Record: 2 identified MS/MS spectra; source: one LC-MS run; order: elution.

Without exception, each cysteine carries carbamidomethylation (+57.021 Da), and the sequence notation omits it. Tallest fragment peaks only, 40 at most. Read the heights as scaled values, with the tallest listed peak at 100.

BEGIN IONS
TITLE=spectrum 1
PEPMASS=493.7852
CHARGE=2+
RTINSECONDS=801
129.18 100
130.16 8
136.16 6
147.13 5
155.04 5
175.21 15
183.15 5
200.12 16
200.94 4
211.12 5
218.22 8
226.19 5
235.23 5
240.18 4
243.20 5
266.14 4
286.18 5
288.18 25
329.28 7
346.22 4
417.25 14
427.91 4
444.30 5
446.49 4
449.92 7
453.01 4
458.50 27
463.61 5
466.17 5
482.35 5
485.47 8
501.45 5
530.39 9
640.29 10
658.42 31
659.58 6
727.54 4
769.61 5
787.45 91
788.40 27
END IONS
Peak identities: {"175.21": "y1", "288.18": "y2", "417.25": "y3", "530.39": "y4", "658.42": "y5", "787.45": "y6", "458.50": "y7(2+)", "200.12": "b2", "329.28": "b3", "183.15": "b2-NH3", "659.58": "y5 13C", "788.40": "y6 13C"}
Peptide candidates:
  AKEQLEIR, probability 98%
Chemical formula: C42H75N13O14 | Precursor mass error: +0.2 ppm | Backbone bonds with an ion: 7 of 7 | Protein's organism: Homo sapiens

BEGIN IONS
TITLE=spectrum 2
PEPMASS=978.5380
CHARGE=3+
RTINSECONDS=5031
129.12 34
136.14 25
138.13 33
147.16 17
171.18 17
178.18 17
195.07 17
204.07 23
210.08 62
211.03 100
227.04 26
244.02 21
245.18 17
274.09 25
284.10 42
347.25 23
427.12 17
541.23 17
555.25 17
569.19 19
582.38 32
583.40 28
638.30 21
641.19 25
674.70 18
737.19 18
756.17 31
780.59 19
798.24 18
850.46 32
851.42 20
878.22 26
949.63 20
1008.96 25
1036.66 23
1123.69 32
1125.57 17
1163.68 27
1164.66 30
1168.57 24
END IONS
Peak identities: {"147.16": "y1", "347.25": "y3", "850.46": "y7", "949.63": "y8", "1036.66": "y9", "1123.69": "y10", "171.18": "b2", "756.17": "b14(2+)", "129.12": "y1-H2O", "582.38": "b6-H2O", "1164.66": "b11-H2O", "136.14": "imm. Y", "851.42": "y7 13C"}
Peptide candidates:
  AVDQSVLLMKPEAELSVSSVYNLLTVK, probability 90%
Chemical formula: C131H221N31O42S | Precursor mass error: +3.1 ppm | Backbone bonds with an ion: 8 of 26 | Protein's organism: Homo sapiens

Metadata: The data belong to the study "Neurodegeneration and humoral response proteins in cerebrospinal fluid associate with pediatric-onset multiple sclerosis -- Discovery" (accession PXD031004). Source organism: Homo sapiens. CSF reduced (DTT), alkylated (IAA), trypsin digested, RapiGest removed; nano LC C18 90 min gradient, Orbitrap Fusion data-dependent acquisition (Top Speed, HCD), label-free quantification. Experimental condition: material: cerebrospinal fluid; time: first demyelinating attack. Proteolysis was carried out with trypsin. Mass spectrometer used: Orbitrap Fusion. Fragments were measured at unit resolution, so match them within 0.5 m/z.